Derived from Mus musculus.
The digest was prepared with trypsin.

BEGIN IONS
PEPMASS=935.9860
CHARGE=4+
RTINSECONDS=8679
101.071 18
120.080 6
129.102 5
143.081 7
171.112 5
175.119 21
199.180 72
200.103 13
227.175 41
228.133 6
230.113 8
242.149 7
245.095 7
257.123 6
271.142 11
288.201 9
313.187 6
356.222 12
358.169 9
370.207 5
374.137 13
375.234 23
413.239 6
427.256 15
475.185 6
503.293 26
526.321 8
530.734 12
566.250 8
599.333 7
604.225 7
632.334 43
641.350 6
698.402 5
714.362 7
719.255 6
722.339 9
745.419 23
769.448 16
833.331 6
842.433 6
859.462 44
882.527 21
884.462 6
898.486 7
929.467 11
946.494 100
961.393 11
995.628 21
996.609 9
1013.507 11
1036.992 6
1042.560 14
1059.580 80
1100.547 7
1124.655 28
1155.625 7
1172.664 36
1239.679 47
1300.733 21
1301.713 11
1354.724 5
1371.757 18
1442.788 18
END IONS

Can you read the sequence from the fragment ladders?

Precursor record: m/z 935.9860 | charge 4+ | neutral mass 3739.915 Da.

y ions, from the C-terminus, starting at water plus a proton (19.018):
y1 175.119: +156.101 = R
y2 288.201: +113.082 = L/I
y3 375.234: +87.033 = S
y4 503.293: +128.059 = Q
y5 632.334: +129.041 = E
y6 745.419: +113.085 = L/I
y7 859.462: +114.043 = N
y8 946.494: +87.032 = S
y9 1059.580: +113.086 = L/I
y10 1172.664: +113.084 = L/I
y11 1300.733: +128.069 = Q
y12 1371.757: +71.024 = A
y13 1442.788: +71.031 = A
MH+ exceeds the last y ion by 2298.13, corresponding to a gap (residues unknown)

From the N-terminus, the b series, with one proton (1.007) as its origin:
b2 227.175: +226.168 = possibly L/I + L/I
b3 356.222: +129.047 = E
b4 427.256: +71.034 = A
b5 526.321: +99.065 = V
b6 641.350: +115.029 = D
b7 769.448: +128.098 = K
b8 882.527: +113.079 = L/I
b10 1124.655: +242.128 = a gap consistent with E + L/I, or K + N
b11 1239.679: +115.024 = D

Between the cleavages of b 1239.679 and y 1442.788, by the precursor mass: 1059.46 = a gap (residues unknown)

What the steps support is <gap 226.168>EAVDKL<gap 242.128>D<gap 1059.46>AAQLLSNLEQSLR; they leave the rest open. Mass does not tell L from I, so L stands for either.

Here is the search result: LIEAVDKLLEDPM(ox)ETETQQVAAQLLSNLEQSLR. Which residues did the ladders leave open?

- LI: calculated 226.168, observed 226.168
- LE: calculated 242.127, observed 242.128
- PM(ox)ETETQQV: calculated 1059.454, observed 1059.46
Its calculated mass is 3739.919 Da, and the precursor gives 3739.915.

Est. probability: 99%
Annotated peaks:
ion	m/z
y1	175.119
y2	288.201
y3	375.234
y4	503.293
y5	632.334
y6	745.419
y7	859.462
y8	946.494
y9	1059.580
y10	1172.664
y11	1300.733
y12	1371.757
y13	1442.788
b2	227.175
b3	356.222
b4	427.256
b5	526.321
b6	641.350
b7	769.448
b8	882.527
b10	1124.655
b11	1239.679
b19++	1100.547
y7-NH3	842.433
y8-NH3	929.467
y9-NH3	1042.560
y10-NH3	1155.625
y12-NH3	1354.724
a2	199.180
int. AA	143.081
int. AV	171.112
int. AQ	200.103
int. QV	228.133
int. TQ	230.113
int. QL	242.149
int. PM(ox)	245.095
int. QQ	257.123
int. AAQ	271.142
int. AQL	313.187
int. TQQ	358.169
int. QVAA	370.207
int. PM(ox)E	374.137
int. IEAV	413.239
int. PM(ox)ET	475.185
int. PM(ox)ETE	604.225
imm. Q	101.071